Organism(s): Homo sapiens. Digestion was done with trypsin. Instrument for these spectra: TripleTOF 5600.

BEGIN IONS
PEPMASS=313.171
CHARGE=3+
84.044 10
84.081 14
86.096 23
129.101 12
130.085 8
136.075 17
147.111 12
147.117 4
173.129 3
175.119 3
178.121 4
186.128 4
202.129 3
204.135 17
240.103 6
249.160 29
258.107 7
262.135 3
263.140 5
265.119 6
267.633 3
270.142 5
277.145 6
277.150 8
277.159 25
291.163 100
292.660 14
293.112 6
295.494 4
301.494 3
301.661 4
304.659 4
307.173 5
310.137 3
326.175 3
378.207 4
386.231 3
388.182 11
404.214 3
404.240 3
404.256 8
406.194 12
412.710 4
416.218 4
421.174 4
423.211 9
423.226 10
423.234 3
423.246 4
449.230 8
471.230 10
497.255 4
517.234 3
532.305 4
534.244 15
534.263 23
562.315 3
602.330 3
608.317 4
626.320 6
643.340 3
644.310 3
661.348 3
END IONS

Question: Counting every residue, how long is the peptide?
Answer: Peptide length = 8 residues.

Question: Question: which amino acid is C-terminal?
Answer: Lysine (K).

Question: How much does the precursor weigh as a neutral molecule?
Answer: From (m/z − 1.00728) × 3 we get 936.491 Da.

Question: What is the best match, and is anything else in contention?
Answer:
1. LYEQLSGK (prob. 99%)

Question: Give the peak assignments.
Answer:
- 84.04: E-H2O immonium
- 84.08: K-NH3 immonium
- 86.10: L/I immonium
- 129.10: y1-H2O
- 130.09: y1-NH3
- 136.08: Y immonium
- 147.11: y1
- 204.14: y2
- 249.16: a2
- 258.11: internal EQ
- 265.12: internal YE-CO
- 277.16: b2
- 291.16: y3
- 293.11: internal YE
- 307.17: parent-H2O+++
- 378.21: a3
- 388.18: b3-H2O
- 404.26: y4
- 406.19: b3
- 412.71: y7++
- 517.23: b4-NH3
- 532.31: y5
- 534.26: b4
- 643.34: y6-H2O
- 661.35: y6

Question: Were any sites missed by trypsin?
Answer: Count: 0.

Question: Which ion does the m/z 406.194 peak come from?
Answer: m/z 406.194 is identified as b3, representing the first 3 residues (LYE), charge 1+.

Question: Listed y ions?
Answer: y1, y2, y3, y4, y5, y6 and y7.